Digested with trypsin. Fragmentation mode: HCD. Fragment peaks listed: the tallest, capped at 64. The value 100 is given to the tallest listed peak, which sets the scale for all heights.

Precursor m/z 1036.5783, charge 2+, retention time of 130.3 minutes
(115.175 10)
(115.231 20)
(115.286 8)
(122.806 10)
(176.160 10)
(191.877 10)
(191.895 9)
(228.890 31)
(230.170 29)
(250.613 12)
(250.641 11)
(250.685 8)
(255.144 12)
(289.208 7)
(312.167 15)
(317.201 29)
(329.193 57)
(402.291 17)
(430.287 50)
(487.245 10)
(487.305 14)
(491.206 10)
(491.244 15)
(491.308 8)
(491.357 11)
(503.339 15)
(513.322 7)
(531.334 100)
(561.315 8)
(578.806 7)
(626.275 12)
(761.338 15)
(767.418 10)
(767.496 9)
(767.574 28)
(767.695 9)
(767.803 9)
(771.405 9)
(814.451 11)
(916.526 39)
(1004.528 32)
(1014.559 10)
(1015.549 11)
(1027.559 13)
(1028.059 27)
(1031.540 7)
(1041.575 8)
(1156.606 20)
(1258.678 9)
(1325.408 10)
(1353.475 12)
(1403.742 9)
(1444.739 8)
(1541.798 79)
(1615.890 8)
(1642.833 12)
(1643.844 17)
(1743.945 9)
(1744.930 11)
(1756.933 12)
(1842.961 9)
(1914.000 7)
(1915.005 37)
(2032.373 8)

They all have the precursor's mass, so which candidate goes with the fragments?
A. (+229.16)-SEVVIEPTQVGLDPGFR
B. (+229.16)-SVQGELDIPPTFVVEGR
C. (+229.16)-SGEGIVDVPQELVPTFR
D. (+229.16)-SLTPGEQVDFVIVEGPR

D fits best.

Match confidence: 0.90
Peak labels: 230.170 is cleaved tag, 255.144 is y2-NH3, 289.208 is a1, 312.167 is y3-NH3, 317.201 is b1, 329.193 is y3, 402.291 is a2, 430.287 is b2, 503.339 is a3, 513.322 is b3-H2O, 531.334 is b3, 626.275 is PGEQVD internal, 771.405 is y14^2+, 814.451 is b6, 916.526 is y8, 1027.559 is precursor-H2O^2+, 1028.059 is precursor-NH3^2+, 1041.575 is b8, 1156.606 is b9, 1258.678 is y11, 1444.739 is y13, 1541.798 is y14, 1642.833 is y15, 1643.844 is y15 isotope, 1743.945 is b14